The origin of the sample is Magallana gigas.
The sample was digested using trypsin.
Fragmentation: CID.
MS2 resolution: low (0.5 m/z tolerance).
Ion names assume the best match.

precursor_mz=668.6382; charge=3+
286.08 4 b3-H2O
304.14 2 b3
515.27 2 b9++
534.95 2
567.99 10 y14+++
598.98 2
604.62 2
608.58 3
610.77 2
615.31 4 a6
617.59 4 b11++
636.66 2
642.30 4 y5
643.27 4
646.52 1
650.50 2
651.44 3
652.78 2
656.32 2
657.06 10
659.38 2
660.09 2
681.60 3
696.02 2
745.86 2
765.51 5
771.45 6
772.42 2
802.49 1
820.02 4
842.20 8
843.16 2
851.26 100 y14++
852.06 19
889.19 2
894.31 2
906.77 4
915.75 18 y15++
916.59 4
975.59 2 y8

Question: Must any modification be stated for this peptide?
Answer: Negative.

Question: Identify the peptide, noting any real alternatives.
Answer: {"SSEPLERDDGFENFYAK": "high"}